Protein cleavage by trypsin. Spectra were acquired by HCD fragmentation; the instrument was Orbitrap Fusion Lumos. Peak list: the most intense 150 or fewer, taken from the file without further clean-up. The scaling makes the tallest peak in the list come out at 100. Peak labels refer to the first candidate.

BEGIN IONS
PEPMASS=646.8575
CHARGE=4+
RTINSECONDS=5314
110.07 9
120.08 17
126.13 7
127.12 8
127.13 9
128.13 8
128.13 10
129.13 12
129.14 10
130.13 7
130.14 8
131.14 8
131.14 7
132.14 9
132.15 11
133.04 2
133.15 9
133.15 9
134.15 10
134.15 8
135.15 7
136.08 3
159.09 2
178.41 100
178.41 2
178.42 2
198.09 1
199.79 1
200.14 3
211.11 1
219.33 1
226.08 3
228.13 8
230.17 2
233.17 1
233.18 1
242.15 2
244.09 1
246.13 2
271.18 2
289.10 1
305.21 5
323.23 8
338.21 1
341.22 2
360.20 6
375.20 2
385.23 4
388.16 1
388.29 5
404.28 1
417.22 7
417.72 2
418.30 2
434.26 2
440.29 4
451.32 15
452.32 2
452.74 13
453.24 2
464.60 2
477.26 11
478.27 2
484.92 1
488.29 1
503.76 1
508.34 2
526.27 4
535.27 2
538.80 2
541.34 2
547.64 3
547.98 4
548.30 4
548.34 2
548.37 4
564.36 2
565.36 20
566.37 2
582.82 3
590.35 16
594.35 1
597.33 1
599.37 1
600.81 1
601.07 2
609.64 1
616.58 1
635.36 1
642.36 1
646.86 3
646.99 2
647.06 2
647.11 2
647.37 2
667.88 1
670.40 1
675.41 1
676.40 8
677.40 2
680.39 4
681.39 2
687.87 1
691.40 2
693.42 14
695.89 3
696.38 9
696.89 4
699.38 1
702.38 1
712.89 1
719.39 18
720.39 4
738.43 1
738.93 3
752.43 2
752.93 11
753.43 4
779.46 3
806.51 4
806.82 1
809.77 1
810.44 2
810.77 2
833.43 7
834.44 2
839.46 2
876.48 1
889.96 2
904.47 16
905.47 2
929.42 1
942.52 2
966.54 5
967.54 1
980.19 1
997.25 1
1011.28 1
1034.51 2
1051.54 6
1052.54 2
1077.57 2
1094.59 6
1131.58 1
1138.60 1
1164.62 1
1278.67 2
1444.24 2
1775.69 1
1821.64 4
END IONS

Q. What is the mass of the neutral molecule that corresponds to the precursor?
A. Result 2583.401 Da; calc: (m/z − 1.00728) × 4.

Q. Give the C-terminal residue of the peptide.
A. K (lysine).

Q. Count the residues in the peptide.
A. Residues: 17.

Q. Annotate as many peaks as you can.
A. 451.32: y(1), 565.36: y(2), 693.42: y(3), 806.51: y(4), 966.54: y(5), 1094.59: y(6), 597.33: y(7)++, 477.26: b(2), 590.35: b(3), 719.39: b(4), 833.43: b(5), 904.47: b(6), 1051.54: b(7), 1164.62: b(8), 1278.67: b(9), 548.34: y(2)-NH3, 675.41: y(3)-H2O, 676.40: y(3)-NH3, 1077.57: y(6)-NH3, 702.38: y(9)-NH3++, 1034.51: b(7)-NH3, 691.40: a(4), 876.48: a(6), 642.36: precursor-H2O++++, 646.86: precursor++++, 341.22: int LNL, 375.20: int FLN, 388.16: int VQC[+57.0215], 440.29: int LNLV, 488.29: int FLNL, 120.08: imm F, 133.04: imm C(cam), 305.21: cleaved tag, 126.13: reporter ion, 127.12: reporter ion, 127.13: reporter ion, 128.13: reporter ion, 128.13: reporter ion, 129.13: reporter ion, 129.14: reporter ion, 130.13: reporter ion, 130.14: reporter ion, 131.14: reporter ion, 131.14: reporter ion, 132.14: reporter ion, 132.15: reporter ion, 133.15: reporter ion, 133.15: reporter ion, 134.15: reporter ion, 134.15: reporter ion, 135.15: reporter ion, 452.32: y(1) isotope, 478.27: b(2) isotope, 566.37: y(2) isotope, 647.11: precursor++++ isotope, 677.40: y(3)-NH3 isotope, 720.39: b(4) isotope, 834.44: b(5) isotope, 905.47: b(6) isotope, 967.54: y(5) isotope, 1052.54: b(7) isotope

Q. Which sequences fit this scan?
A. [+304.2071]-GDLENAFLNLVQC[+57.0215]IQNK[+304.2071]
Estimated confidence: confident, 99%
Other candidates: none found

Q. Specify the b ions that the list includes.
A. b2, b3, b4, b5, b6, b7, b8 and b9.

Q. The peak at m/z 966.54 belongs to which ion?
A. The peak at m/z 966.54 is y(5): the last 5 residues (CIQNK), charge 1+.

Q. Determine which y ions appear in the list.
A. y1, y2, y3, y4, y5, y6 and y7.

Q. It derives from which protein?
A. Annexin A2 (ANXA2, P07355), residues 250 to 266.